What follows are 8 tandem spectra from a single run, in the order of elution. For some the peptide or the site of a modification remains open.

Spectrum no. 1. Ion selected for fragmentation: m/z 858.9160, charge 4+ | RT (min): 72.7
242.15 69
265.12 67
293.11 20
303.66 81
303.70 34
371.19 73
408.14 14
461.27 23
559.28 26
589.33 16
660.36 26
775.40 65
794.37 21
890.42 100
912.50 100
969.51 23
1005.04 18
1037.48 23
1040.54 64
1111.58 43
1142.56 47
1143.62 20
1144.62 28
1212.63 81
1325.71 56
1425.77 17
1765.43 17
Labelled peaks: b2 (242.15) | b3 (371.19) | y4 (461.27) | y5 (589.33) | y6 (660.36) | y7 (775.40) | y8 (890.42) | y9 (1037.48)
Best match: IQELQM(+15.99)TTQVGDNTHVVAIEGNFDDAQTNVK selected as M+1
ID confidence: more likely than not, 80%
Could also be: something else - less likely, 20%

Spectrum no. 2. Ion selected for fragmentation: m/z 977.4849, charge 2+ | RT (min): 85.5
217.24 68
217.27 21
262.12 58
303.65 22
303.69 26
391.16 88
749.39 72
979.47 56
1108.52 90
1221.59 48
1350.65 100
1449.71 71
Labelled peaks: b2 (262.12) | b3 (391.16) | y6 (749.39) | y8 (979.47) | y9 (1108.52) | y10 (1221.59) | y11 (1350.65) | y12 (1449.71)
Best match: FNEIVEIETEPISYNR selected as M+1
ID confidence: almost certain, 99%
Share of listed intensity explained: 81%
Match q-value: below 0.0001
Protein match: Acyl-[acyl-carrier-protein] thioesterase (IGS65_001560, A0AAX1K3G6)
Species: Streptococcus mutans

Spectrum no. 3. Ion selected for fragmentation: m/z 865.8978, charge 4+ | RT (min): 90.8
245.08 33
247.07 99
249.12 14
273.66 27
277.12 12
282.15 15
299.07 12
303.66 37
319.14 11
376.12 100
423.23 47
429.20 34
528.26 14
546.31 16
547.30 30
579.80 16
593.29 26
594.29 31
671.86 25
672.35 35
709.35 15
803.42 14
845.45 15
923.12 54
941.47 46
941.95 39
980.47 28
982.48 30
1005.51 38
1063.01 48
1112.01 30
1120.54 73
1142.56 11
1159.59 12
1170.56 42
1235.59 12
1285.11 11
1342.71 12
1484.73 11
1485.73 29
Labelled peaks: internal-DE (245.08) | b2 (247.07) | internal-EF-CO (249.12) | y4^2+ (273.66) | internal-EF (277.12) | internal-FGN (319.14) | b3 (376.12) | y7^2+ (423.23) | internal-PTTE (429.20) | internal-PTTEV (528.26) | y4 (546.31) | y10^2+ (579.80) | y12^2+ (671.86) | y12^2+ M+1 (672.35) | y7 (845.45) | y25^3+ (923.12) | y17^2+ (941.47) | y18^2+ (1005.51) | y19^2+ (1063.01) | y20-NH3^2+ (1112.01) | y20^2+ (1120.54) | y23^2+ (1285.11) | y12 (1342.71)
Best match: MDEFGNPTTEVN(+0.98)DKGGYFDLAPTDLADNTRR
ID confidence: more likely than not, 80%
Could also be: MDEFGNPTTEVNDKGGYFDLAPTDLADNTRR selected as M+1 - less likely, 5%; something else - less likely, 15%
Deamidation and a 13C precursor both add about 1 Da.
Protein match: Glutamine synthetase (glnA, A0AAX1K149)
Species: Streptococcus mutans

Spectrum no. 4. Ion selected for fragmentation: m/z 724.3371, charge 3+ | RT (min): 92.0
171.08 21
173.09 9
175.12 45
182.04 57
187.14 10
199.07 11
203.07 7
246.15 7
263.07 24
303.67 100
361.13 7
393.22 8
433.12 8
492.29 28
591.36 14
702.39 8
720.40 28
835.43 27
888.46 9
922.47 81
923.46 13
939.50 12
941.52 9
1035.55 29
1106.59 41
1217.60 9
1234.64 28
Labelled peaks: y1 (175.12) | b2-CH4SO (199.07) | internal-SD (203.07) | y2 (246.15) | b2 (263.07) | y3 (393.22) | internal-SDDD (433.12) | y4 (492.29) | y5 (591.36) | y6-H2O (702.39) | y6 (720.40) | y7 (835.43) | y8 (922.47) | y9 (1035.55) | y10 (1106.59) | y11-NH3 (1217.60) | y11 (1234.64)
Best match: DM(+15.99)SDDDLKQALSDEVVFAR selected as M+1
ID confidence: almost certain, 99%
Share of listed intensity explained: 62%
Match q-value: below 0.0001
Protein match: Cation-transporting P-type ATPase (IGS65_000915, A0AAX1K2Q8)
Species: Streptococcus mutans

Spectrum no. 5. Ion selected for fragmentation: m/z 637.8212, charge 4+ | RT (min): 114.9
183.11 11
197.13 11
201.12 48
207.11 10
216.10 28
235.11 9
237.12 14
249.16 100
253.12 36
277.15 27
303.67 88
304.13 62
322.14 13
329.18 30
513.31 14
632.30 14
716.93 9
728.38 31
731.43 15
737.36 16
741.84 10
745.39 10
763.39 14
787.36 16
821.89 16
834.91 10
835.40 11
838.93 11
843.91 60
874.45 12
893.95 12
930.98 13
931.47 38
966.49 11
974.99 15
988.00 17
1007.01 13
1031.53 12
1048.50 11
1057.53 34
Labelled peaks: y2-H2O (235.11) | y2 (253.12) | b3-H2O (304.13) | b3 (322.14) | internal-ITN (329.18) | b6-H2O (632.30) | b7-H2O (745.39) | b7 (763.39) | y15^2+ (787.36) | y16-H2O^2+ (834.91) | y16-NH3^2+ (835.40) | y16^2+ (843.91) | y19^2+ (1007.01) | y20^2+ (1057.53)
Best match: GTYITNLVLTTTQGPGIKVDANSF + a calcium ion in place of two protons (+37.947 Da) (site open)
ID confidence: about even, 40%
Could also be: something else - about even, 60%

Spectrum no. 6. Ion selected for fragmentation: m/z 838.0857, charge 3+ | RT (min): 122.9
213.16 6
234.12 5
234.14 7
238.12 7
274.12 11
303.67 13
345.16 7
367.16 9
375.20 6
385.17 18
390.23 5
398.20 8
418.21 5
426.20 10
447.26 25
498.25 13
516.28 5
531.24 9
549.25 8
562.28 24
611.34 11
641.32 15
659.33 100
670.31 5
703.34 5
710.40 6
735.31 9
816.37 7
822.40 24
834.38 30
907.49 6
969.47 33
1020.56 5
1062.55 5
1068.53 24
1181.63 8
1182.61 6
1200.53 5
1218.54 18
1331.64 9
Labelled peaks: internal-IV (213.16) | y2 (234.14) | b3 (274.12) | b4 (345.16) | internal-PGTE (385.17) | y4 (390.23) | internal-PN(+0.98)GGV (426.20) | y5 (447.26) | internal-PGTEI (498.25) | b6-H2O (531.24) | b6 (549.25) | y6 (562.28) | internal-PGTEII (611.34) | y7-H2O (641.32) | y7 (659.33) | b8 (735.31) | b9-H2O (816.37) | y8 (822.40) | b9 (834.38) | y9 (969.47) | y10 (1068.53) | y11 (1181.63) | b13-H2O (1200.53) | b13 (1218.54) | b14 (1331.64)
Best match: AAMAGFADVPGTEIIVFYPN(+0.98)GGVSK
ID confidence: almost certain, 99%
Share of listed intensity explained: 82%
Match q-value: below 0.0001
Protein match: Threonine synthase (IGS65_007990, A0AAX1K1Z2)
Species: Streptococcus mutans

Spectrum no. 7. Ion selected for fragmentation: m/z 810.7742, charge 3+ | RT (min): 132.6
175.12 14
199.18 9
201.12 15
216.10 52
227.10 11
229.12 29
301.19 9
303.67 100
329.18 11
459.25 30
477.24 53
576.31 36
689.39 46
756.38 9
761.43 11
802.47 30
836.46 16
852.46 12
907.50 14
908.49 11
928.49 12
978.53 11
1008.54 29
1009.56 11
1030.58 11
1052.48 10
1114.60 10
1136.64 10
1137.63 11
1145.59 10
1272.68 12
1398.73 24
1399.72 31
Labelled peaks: y1 (175.12) | b3 (216.10) | a4 (301.19) | b4 (329.18) | y7 (836.46) | y8 (907.50) | y9 (1008.54) | y10 (1136.64) | y12 (1398.73) | y12 M+1 (1399.72)
Best match: SGALFVLTEIFDKTAYSNIALR selected as M+1
ID confidence: highly likely, 90%
Share of listed intensity explained: 29%
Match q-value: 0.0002
Protein match: 16S rRNA (cytosine(967)-C(5))-methyltransferase (rsmB, A0AAX1K0Y0)
Species: Streptococcus mutans

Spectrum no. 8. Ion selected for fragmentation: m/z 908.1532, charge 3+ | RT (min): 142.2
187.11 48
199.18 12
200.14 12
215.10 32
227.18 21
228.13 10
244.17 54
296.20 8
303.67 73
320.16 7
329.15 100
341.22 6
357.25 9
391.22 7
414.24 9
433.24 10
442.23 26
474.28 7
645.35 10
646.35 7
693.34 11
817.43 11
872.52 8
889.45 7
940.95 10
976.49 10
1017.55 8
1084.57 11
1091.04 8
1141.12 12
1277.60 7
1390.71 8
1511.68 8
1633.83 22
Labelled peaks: a2 (187.11) | internal-II-CO (199.18) | internal-NI-CO (200.14) | b2 (215.10) | internal-II (227.18) | internal-NI (228.13) | y2 (244.17) | internal-TAF (320.16) | b3 (329.15) | internal-NII (341.22) | y3 (357.25) | a4 (414.24) | internal-ITAF (433.24) | b4 (442.23) | y20^2+ (1084.57) | y21^2+ (1141.12) | y13 (1390.71)
Best match: DVNIITAFITPFKEDGSIN(+0.98)FAALPK
ID confidence: more likely than not, 65%
Could also be: DVNIITAFITPFKEDGSINFAALPK selected as M+1 - less likely, 25%
Deamidation and a 13C precursor both add about 1 Da.
Protein match: 4-hydroxy-tetrahydrodipicolinate synthase (dapA, Q8DUE5)
Species: Streptococcus mutans

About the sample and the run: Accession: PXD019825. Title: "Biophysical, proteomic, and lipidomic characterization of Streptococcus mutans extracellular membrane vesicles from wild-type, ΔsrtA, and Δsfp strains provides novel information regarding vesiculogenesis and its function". The sample originates from Streptococcus mutans serotype C. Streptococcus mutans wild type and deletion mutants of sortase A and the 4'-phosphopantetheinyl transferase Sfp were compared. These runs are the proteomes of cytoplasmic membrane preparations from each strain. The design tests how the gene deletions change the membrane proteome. Recorded for this sample: material: cytoplasmic membrane; medium: Terleckyj defined medium; genotype: wild type. enzyme=trypsin. Recorded on Q Exactive HF.